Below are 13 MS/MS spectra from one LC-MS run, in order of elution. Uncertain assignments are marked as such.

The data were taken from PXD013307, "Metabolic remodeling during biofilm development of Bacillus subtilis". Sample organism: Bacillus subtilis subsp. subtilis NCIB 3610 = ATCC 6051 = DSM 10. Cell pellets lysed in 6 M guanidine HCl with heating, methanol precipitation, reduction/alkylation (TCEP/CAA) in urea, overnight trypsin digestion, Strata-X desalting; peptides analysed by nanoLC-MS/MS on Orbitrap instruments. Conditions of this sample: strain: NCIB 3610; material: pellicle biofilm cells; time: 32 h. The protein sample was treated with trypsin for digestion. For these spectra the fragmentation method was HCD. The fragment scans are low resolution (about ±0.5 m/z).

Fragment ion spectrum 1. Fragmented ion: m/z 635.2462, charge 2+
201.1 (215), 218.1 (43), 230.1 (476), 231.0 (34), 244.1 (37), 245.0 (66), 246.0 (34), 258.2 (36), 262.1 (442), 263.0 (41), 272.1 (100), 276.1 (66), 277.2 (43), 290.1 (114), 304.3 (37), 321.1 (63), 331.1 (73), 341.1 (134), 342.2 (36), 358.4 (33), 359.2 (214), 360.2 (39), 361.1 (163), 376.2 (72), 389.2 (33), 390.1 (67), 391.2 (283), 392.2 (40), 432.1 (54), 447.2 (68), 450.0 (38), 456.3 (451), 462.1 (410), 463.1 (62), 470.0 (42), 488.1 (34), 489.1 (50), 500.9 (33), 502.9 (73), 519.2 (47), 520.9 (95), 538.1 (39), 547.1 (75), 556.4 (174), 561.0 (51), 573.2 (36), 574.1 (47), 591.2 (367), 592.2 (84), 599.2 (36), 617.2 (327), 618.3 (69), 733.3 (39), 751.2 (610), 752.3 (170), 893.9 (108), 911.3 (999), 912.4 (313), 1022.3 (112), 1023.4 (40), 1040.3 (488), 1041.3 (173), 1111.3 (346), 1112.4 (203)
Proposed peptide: SAAEC(cam)C(cam)EAESR
Posterior probability: 99%
Peak annotations:
| m/z | ion |
|---|---|
| 230.1 | b(3) |
| 244.1 | y(2)-H2O |
| 245.0 | y(2)-NH3 |
| 262.1 | y(2) |
| 331.1 | a(4) |
| 341.1 | b(4)-H2O |
| 359.2 | b(4) |
| 360.2 | b(4)+i |
| 376.2 | y(6)(2+) |
| 391.2 | y(3) |
| 392.2 | y(3)+i |
| 456.3 | y(7)(2+) |
| 462.1 | y(4) |
| 463.1 | y(4)+i |
| 519.2 | b(5) |
| 520.9 | y(8)(2+) |
| 556.4 | y(9)(2+) |
| 573.2 | y(5)-H2O |
| 574.1 | y(5)-NH3 |
| 591.2 | y(5) |
| 592.2 | y(5)+i |
| 733.3 | y(6)-H2O |
| 751.2 | y(6) |
| 752.3 | y(6)+i |
| 911.3 | y(7) |
| 912.4 | y(7)+i |
| 1022.3 | y(8)-H2O |
| 1040.3 | y(8) |
| 1041.3 | y(8)+i |
| 1111.3 | y(9) |
| 1112.4 | y(9)+i |

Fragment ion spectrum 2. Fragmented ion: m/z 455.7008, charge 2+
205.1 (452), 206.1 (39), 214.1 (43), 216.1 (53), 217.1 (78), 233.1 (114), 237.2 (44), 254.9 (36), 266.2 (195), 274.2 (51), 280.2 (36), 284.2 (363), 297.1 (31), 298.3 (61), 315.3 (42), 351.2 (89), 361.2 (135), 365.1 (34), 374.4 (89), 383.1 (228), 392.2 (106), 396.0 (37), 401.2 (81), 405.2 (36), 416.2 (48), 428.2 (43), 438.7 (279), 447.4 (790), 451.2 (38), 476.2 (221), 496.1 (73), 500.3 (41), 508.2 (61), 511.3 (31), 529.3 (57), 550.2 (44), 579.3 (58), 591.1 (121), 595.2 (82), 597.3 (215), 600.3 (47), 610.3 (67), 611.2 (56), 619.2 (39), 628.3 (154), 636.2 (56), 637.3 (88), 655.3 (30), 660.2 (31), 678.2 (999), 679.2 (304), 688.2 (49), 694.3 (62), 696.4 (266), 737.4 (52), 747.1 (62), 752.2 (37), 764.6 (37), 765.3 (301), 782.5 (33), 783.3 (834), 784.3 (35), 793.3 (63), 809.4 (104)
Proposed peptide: TMSDDSVR
Posterior probability: 99%
Peak annotations:
| m/z | ion |
|---|---|
| 205.1 | a(2) |
| 233.1 | b(2) |
| 274.2 | y(2) |
| 361.2 | y(3) |
| 476.2 | y(4) |
| 550.2 | b(5) |
| 591.1 | y(5) |
| 619.2 | b(6)-H2O |
| 637.3 | b(6) |
| 660.2 | y(6)-H2O |
| 678.2 | y(6) |
| 679.2 | y(6)+i |
| 809.4 | y(7) |

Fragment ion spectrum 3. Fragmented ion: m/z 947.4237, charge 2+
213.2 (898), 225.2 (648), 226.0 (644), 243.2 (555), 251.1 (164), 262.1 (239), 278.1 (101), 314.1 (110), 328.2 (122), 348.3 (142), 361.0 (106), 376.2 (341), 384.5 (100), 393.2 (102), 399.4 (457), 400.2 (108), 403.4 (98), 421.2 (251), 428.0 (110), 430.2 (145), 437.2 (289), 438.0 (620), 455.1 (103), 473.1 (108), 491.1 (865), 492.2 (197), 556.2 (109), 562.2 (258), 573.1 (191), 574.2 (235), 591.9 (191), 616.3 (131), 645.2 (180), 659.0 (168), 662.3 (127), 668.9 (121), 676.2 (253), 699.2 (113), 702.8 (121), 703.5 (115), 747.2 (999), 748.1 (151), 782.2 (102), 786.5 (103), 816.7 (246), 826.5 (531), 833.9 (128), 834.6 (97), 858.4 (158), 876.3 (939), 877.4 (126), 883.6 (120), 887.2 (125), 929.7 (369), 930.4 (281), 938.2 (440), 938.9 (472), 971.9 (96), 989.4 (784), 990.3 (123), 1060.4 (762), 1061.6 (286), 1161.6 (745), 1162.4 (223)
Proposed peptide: QNPDYDTALEANYHSR
Posterior probability: 99%
Peak annotations:
| m/z | ion |
|---|---|
| 243.2 | b(2) |
| 262.1 | y(2) |
| 399.4 | y(3) |
| 400.2 | y(3)+i |
| 437.2 | b(4)-H2O |
| 438.0 | b(4)-NH3 |
| 455.1 | b(4) |
| 562.2 | y(4) |
| 676.2 | y(5) |
| 747.2 | y(6) |
| 748.1 | y(6)+i |
| 826.5 | y(14)(2+) |
| 858.4 | y(7)-H2O |
| 876.3 | y(7) |
| 877.4 | y(7)+i |
| 883.6 | y(15)(2+) |
| 887.2 | b(8)-H2O |
| 938.2 | parent-H2O(2+) |
| 989.4 | y(8) |
| 990.3 | y(8)+i |
| 1060.4 | y(9) |
| 1061.6 | y(9)+i |
| 1161.6 | y(10) |

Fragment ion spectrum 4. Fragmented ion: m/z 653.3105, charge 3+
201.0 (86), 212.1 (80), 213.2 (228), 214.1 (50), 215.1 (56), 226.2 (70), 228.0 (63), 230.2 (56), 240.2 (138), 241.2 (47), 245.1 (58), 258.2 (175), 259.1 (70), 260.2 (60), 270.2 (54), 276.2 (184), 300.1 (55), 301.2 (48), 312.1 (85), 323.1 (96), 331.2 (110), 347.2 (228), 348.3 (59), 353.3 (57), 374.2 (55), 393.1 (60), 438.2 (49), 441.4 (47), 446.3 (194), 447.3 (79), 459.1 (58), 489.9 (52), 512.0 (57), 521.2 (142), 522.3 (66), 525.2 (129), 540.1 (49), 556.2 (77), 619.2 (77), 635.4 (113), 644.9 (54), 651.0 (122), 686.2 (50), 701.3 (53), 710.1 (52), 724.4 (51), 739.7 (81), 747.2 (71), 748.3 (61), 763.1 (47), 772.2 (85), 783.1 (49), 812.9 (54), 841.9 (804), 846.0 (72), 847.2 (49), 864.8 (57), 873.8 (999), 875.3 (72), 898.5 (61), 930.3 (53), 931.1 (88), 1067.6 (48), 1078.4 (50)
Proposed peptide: VIGFC(cam)RPEQM(ox)YDVAEK
Posterior probability: 90%
Peak annotations:
| m/z | ion |
|---|---|
| 213.2 | b(2) |
| 258.2 | y(2)-H2O |
| 270.2 | b(3) |
| 276.2 | y(2) |
| 347.2 | y(3) |
| 446.3 | y(4) |
| 447.3 | y(4)+i |
| 724.4 | y(6) |
| 841.9 | b(14)(2+) |
| 873.8 | y(14)(2+) |

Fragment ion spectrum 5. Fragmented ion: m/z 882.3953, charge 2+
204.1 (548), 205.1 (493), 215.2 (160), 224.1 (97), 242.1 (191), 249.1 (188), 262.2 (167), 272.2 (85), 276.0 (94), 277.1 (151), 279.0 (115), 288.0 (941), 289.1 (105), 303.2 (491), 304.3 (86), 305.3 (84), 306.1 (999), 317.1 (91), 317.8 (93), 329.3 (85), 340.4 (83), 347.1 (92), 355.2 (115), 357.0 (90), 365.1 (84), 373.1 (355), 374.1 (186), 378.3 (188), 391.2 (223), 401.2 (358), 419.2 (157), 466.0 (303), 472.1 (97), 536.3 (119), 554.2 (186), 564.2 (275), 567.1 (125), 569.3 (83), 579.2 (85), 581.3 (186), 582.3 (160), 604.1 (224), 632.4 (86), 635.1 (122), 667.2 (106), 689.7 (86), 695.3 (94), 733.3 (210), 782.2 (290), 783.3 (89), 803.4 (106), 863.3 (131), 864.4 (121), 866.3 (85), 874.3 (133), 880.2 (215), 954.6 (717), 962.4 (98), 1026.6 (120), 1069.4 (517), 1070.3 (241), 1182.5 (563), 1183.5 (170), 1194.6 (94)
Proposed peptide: GM(ox)TLYLDGDSNDYVGK
Posterior probability: 99%
Peak annotations:
| m/z | ion |
|---|---|
| 204.1 | y(2) |
| 288.0 | b(3)-H2O |
| 303.2 | y(3) |
| 306.1 | b(3) |
| 391.2 | a(4) |
| 401.2 | b(4)-H2O |
| 419.2 | b(4) |
| 466.0 | y(4) |
| 554.2 | a(5) |
| 564.2 | b(5)-H2O or y(5)-NH3 |
| 581.3 | y(5) |
| 667.2 | a(6) |
| 695.3 | y(6) or b(6) |
| 782.2 | y(7) or a(7) |
| 954.6 | y(9) |
| 1069.4 | y(10) |
| 1070.3 | y(10)+i |
| 1182.5 | y(11) |

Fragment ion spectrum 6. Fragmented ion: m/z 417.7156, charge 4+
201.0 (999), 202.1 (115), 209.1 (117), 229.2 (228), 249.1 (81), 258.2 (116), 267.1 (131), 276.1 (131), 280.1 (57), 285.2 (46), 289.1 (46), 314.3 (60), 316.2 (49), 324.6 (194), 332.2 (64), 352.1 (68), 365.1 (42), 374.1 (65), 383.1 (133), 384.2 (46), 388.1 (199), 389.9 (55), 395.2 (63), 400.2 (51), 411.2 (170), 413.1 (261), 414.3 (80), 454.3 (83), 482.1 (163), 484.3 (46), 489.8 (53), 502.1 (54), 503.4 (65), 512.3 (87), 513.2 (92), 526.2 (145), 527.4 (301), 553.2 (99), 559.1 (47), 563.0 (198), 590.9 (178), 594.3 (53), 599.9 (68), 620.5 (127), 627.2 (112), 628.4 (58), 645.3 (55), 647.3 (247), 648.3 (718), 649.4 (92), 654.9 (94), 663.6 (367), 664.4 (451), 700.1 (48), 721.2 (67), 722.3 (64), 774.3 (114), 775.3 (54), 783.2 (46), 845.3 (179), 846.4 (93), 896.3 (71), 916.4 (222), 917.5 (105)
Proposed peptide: IDLSDAHAAFTIHEK
Posterior probability: 99%
Peak annotations:
| m/z | ion |
|---|---|
| 201.0 | a(2) |
| 276.1 | y(2) |
| 395.2 | y(3)-H2O |
| 411.2 | b(4)-H2O |
| 413.1 | y(3) |
| 414.3 | y(3)+i |
| 512.3 | b(10)-H2O(2+) |
| 526.2 | y(4) |
| 527.4 | y(9)(2+) |
| 563.0 | y(10)(2+) or b(11)-H2O(2+) |
| 620.5 | y(11)(2+) |
| 627.2 | y(5) |
| 654.9 | y(12)-H2O(2+) |
| 663.6 | y(12)(2+) |
| 774.3 | y(6) |
| 775.3 | y(6)+i |
| 845.3 | y(7) |
| 846.4 | y(7)+i |
| 916.4 | y(8) |
| 917.5 | y(8)+i |

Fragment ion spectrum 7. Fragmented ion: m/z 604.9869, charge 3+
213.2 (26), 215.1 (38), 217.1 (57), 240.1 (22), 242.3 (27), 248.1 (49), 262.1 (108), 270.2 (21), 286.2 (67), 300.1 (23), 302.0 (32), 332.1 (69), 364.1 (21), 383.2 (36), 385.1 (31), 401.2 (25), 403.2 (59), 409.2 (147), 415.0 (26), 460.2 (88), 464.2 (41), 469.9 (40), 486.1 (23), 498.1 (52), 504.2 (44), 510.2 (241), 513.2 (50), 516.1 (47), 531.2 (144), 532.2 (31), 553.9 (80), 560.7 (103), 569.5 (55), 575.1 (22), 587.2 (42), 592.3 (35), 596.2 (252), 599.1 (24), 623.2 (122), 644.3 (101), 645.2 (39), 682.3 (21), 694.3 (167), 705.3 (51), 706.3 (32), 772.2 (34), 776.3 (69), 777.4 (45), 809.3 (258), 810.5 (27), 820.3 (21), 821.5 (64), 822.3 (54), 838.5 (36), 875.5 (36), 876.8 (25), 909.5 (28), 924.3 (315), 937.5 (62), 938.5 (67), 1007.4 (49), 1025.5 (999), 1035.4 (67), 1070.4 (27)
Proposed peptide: VLGPGGSGTTENVIAGVER
Posterior probability: 90%
Peak annotations:
| m/z | ion |
|---|---|
| 213.2 | b(2) |
| 270.2 | b(3) |
| 403.2 | y(3) |
| 460.2 | y(4) |
| 513.2 | y(5)-H2O |
| 531.2 | y(5) |
| 532.2 | y(5)+i |
| 623.2 | y(12)(2+) |
| 644.3 | y(6) |
| 645.2 | y(6)+i |
| 809.3 | b(10)-H2O |
| 810.5 | b(10)-H2O+i |
| 1070.4 | b(12) |

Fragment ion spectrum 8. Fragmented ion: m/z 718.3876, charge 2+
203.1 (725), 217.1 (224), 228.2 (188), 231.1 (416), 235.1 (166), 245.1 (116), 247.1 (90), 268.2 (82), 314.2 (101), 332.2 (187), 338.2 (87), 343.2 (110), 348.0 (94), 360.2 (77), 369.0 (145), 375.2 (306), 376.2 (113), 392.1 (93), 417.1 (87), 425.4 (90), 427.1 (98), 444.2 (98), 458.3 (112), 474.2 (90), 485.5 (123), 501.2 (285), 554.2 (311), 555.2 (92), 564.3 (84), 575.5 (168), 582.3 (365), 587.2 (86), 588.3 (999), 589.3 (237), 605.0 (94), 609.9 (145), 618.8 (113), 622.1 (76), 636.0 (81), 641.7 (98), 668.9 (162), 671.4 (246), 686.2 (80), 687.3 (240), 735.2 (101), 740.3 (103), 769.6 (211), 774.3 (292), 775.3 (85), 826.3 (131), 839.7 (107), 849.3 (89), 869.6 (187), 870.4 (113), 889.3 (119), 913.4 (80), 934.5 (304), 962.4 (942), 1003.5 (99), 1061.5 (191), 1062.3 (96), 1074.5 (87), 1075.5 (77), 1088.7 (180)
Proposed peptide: VKDDIDYLVKLD
Posterior probability: 99%
Peak annotations:
| m/z | ion |
|---|---|
| 228.2 | b(2) |
| 247.1 | y(2) |
| 343.2 | b(3) |
| 375.2 | y(3) |
| 458.3 | b(4) |
| 474.2 | y(4) |
| 554.2 | b(5)-NH3 |
| 555.2 | b(5)-NH3+i |
| 587.2 | y(5) |
| 605.0 | y(10)(2+) |
| 668.9 | y(11)(2+) |
| 686.2 | b(6) |
| 849.3 | b(7) |
| 962.4 | b(8) |
| 1061.5 | b(9) |
| 1062.3 | b(9)+i |

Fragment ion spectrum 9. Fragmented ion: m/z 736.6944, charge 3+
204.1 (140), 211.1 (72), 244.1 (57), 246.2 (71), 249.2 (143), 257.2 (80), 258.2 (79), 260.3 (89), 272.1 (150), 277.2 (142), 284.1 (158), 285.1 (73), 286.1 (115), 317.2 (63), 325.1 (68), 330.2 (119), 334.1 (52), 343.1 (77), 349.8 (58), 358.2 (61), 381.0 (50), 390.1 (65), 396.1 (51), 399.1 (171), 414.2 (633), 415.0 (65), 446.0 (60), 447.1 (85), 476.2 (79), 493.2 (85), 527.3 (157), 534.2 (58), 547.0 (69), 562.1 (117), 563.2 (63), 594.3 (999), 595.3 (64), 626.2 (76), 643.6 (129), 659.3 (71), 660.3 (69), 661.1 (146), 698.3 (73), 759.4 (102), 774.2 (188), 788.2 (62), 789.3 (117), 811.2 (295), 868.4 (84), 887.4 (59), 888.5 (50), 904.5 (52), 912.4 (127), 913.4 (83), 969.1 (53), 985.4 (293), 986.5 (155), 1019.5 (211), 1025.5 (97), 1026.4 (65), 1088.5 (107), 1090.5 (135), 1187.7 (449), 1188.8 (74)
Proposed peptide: DGVAMNPLNFM(ox)DKPVSSIEK
Posterior probability: 95%
Peak annotations:
| m/z | ion |
|---|---|
| 244.1 | a(3) |
| 272.1 | b(3) |
| 325.1 | b(4)-H2O |
| 343.1 | b(4) |
| 476.2 | y(4) |
| 661.1 | b(12)(2+) |
| 759.4 | y(7) |
| 774.2 | b(14)(2+) |
| 811.2 | y(14)(2+) |
| 868.4 | y(15)(2+) |
| 887.4 | y(8) |
| 912.4 | b(9) |
| 913.4 | b(9)+i |
| 969.1 | y(17)(2+) |
| 985.4 | y(9)-NH3 |
| 986.5 | y(9)-NH3+i |

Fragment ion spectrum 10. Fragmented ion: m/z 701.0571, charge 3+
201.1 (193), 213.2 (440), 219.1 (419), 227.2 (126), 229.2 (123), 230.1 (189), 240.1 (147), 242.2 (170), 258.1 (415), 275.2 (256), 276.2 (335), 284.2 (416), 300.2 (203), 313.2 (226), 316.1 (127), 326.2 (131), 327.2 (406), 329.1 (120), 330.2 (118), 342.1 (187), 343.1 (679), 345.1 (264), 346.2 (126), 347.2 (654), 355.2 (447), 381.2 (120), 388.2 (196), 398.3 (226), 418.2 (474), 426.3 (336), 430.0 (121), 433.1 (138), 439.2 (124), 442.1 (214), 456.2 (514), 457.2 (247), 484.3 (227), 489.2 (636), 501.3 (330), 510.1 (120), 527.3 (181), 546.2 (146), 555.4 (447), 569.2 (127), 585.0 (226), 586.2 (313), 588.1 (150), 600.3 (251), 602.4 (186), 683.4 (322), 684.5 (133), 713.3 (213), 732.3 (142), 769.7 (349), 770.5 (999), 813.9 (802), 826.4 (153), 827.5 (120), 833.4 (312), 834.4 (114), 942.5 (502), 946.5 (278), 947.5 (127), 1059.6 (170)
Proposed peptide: AFSGLSPDEQDQLIVLLKK
Posterior probability: 99%
Peak annotations:
| m/z | ion |
|---|---|
| 201.1 | b(2)-H2O |
| 219.1 | b(2) |
| 275.2 | y(2) |
| 345.1 | b(4)-H2O |
| 388.2 | y(3) |
| 484.3 | y(4)-NH3 |
| 501.3 | y(4) |
| 600.3 | y(5) |
| 769.7 | y(13)(2+) |
| 813.9 | y(14)(2+) |
| 826.4 | y(7) |
| 942.5 | y(17)(2+) |

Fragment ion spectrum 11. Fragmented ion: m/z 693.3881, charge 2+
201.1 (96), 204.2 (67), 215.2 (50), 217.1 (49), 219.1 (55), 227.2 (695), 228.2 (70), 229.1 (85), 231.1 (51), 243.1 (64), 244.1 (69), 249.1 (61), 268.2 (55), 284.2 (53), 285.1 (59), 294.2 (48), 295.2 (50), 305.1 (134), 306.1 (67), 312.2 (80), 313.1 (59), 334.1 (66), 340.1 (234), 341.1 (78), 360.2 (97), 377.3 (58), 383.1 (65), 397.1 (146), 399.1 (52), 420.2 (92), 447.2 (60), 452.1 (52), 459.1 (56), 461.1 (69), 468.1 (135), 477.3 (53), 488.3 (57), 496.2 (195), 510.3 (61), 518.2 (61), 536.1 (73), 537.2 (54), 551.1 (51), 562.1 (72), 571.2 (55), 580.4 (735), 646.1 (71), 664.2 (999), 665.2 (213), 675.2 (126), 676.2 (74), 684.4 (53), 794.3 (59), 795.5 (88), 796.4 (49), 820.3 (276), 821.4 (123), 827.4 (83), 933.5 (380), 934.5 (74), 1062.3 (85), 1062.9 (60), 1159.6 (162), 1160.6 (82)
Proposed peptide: LLPELGVPFDTGK
Posterior probability: 99%
Peak annotations:
| m/z | ion |
|---|---|
| 204.2 | y(2) |
| 227.2 | b(2) |
| 305.1 | y(3) |
| 420.2 | y(4) |
| 580.4 | y(11)(2+) |
| 664.2 | y(6) |
| 665.2 | y(6)+i |
| 684.4 | parent-H2O(2+) |
| 820.3 | y(8) |
| 821.4 | y(8)+i |
| 933.5 | y(9) |
| 934.5 | y(9)+i |
| 1159.6 | y(11) |
| 1160.6 | y(11)+i |

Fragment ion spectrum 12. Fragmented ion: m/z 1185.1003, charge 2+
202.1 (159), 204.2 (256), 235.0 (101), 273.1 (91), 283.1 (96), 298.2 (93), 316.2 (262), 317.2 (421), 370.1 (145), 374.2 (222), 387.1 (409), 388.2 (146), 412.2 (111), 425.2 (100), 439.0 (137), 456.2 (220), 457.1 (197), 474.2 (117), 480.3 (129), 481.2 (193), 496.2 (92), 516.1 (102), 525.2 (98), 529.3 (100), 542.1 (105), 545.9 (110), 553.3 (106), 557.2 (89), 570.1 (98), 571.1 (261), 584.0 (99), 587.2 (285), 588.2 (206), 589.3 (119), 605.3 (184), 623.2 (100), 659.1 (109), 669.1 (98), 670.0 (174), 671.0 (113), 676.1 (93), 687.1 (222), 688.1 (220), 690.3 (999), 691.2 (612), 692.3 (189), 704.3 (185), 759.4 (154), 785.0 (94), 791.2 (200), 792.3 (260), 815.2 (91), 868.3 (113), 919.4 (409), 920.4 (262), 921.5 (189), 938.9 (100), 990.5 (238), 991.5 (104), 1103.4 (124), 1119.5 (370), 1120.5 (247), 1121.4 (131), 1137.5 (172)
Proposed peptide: NSNASMVYAQAIEAGATPLYLGK
Posterior probability: 99%
Peak annotations:
| m/z | ion |
|---|---|
| 202.1 | b(2) |
| 204.2 | y(2) |
| 316.2 | b(3) |
| 317.2 | y(3) |
| 370.1 | b(4)-NH3 |
| 387.1 | b(4) |
| 388.2 | b(4)+i |
| 456.2 | b(5)-H2O |
| 474.2 | b(5) |
| 480.3 | y(4) |
| 587.2 | b(6)-H2O |
| 605.3 | b(6) |
| 687.1 | b(7)-NH3 |
| 690.3 | y(6) |
| 704.3 | b(7) |
| 791.2 | y(7) |
| 919.4 | y(9) |
| 990.5 | y(10) |
| 991.5 | y(10)+i |
| 1119.5 | y(11) |
| 1120.5 | y(11)+i |
| 1137.5 | b(11) |

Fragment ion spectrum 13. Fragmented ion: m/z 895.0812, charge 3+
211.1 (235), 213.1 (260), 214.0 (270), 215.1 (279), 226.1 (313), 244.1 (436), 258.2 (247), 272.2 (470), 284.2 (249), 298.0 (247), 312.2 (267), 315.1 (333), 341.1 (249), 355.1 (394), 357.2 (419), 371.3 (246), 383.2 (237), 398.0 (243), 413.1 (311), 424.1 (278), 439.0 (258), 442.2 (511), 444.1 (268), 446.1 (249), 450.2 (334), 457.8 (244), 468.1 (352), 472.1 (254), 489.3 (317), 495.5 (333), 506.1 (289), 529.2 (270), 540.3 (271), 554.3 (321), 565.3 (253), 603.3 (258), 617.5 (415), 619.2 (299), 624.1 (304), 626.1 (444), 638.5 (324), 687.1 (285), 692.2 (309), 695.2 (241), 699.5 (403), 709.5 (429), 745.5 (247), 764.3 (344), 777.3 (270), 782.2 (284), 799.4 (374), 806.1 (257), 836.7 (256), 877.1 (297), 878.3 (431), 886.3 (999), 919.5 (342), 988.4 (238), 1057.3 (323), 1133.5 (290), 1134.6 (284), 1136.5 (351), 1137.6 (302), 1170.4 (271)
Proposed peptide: DM(ox)NEAEAYSYFPLYDIQAQSALK
Posterior probability: 60%
Peak annotations:
| m/z | ion |
|---|---|
| 506.1 | b(4) |
| 529.2 | y(5)-NH3 |
| 617.5 | y(6) |
| 745.5 | y(7) |
| 777.3 | b(7) |
| 1133.5 | b(19)(2+) |
| 1136.5 | y(10) |
| 1137.6 | y(10)+i |